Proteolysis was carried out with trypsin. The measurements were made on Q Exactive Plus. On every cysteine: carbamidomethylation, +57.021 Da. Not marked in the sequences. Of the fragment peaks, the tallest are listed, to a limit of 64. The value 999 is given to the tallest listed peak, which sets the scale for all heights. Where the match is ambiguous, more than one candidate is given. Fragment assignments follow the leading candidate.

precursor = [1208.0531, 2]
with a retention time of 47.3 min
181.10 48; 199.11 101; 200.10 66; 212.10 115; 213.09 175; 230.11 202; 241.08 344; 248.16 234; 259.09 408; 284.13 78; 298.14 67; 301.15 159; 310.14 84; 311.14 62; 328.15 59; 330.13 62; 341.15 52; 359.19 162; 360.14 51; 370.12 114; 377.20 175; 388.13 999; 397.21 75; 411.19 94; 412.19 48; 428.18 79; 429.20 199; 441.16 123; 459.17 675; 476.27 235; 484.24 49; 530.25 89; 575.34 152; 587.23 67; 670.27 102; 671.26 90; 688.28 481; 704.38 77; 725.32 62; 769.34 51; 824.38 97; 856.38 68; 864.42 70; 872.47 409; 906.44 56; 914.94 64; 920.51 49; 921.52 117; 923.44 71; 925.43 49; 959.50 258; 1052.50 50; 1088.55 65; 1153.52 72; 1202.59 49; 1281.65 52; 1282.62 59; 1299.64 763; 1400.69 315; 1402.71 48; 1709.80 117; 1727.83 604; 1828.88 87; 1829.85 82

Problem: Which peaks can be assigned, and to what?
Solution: 248.16: y2 | 377.20: y3 | 476.27: y4 | 575.34: y5 | 704.38: y6 | 872.47: y8 | 959.50: y9 | 1088.55: y10 | 1202.59: y11 | 1299.64: y12 | 1400.69: y13 | 1727.83: y16 | 864.42: y16++ | 1828.88: y17 | 914.94: y17++ | 259.09: b2 | 388.13: b3 | 459.17: b4 | 587.23: b5 | 688.28: b6 | 359.19: y3-H2O | 1282.62: y12-NH3 | 906.44: y17-NH3++ | 241.08: b2-H2O | 370.12: b3-H2O | 441.16: b4-H2O | 670.27: b6-H2O | 671.26: b6-NH3 | 360.14: a3 | 181.10: int TP-H2O | 199.11: int TP | 200.10: int AQ | 212.10: int PN | 230.11: int QT | 298.14: int PAE | 301.15: int AQT | 310.14: int PTE-H2O | 328.15: int PTE | 330.13: int EEA | 341.15: int PNE | 397.21: int PAEV | 428.18: int PNES | 429.20: int TPTE

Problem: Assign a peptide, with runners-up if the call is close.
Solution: (ac)-SEEAQTPTETPNESPAEVVETK, probability 99%

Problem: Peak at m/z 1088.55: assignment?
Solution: Peak at m/z 1088.55, assigned y10: the last 10 residues (ESPAEVVETK), charge 1+.

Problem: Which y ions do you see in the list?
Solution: y2, y3, y4, y5, y6, y8, y9, y10, y11, y12, y13, y16 and y17.